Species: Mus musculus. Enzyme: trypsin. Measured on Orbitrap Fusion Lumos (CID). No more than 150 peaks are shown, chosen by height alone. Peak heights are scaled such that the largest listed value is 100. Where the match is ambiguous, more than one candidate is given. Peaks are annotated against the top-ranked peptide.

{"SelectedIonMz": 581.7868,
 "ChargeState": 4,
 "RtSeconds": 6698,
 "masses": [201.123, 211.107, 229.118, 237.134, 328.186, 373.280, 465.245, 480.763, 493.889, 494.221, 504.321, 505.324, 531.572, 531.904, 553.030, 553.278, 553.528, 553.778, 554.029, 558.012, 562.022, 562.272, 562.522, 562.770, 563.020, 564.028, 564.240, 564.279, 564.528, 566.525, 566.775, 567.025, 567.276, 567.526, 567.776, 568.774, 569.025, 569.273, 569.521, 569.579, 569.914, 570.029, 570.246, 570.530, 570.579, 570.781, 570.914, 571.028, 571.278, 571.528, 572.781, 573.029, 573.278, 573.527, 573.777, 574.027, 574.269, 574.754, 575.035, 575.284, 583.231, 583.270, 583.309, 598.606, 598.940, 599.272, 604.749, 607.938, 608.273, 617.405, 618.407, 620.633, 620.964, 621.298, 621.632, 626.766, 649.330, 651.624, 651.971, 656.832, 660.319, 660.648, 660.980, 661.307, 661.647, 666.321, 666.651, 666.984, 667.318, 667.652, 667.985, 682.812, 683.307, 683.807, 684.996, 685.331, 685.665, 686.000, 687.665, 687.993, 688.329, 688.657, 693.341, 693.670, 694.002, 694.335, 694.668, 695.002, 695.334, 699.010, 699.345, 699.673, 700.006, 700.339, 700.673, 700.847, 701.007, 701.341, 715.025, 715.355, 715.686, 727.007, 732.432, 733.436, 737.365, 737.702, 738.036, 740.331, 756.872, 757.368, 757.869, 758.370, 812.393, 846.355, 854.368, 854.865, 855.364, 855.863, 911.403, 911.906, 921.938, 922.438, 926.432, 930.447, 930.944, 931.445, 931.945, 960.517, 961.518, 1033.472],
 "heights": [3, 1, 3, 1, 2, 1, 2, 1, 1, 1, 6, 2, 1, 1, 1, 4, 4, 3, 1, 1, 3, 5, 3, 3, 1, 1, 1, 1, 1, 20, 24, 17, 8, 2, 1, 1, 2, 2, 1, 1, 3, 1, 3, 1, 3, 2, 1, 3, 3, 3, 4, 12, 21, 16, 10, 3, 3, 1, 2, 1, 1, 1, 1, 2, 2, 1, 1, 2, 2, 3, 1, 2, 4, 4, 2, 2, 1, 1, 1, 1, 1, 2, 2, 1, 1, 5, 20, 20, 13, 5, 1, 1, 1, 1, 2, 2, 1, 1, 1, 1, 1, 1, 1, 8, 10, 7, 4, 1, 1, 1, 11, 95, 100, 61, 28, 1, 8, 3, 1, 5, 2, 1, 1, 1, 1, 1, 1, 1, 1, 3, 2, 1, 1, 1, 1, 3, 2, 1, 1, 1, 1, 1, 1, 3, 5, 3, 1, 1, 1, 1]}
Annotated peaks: 504.321 y4 | 569.914 b15(3+) | 570.246 b15(3+) M+1 | 757.368 y13-17(2+) | 617.405 y5 | 570.579 b15(3+) M+2 | 757.869 y13-17(2+) M+1 | 505.324 y4 M+1 | 564.028 y19(4+) | 570.914 b15(3+) M+3 | 854.368 b15(2+) | 618.407 y5 M+1 | 758.370 y13-17(2+) M+2 | 564.279 y19(4+) M+1 | 732.432 y6 | 531.904 b14(3+) M+1 | 373.280 y3 | 564.528 y19(4+) M+2 | 733.436 y6 M+1 | 756.872 y13-18(2+) | 531.572 b14(3+)
Possible sequences:
  AIPHPDYNPDDRSNDIMLLK (prob. 60%)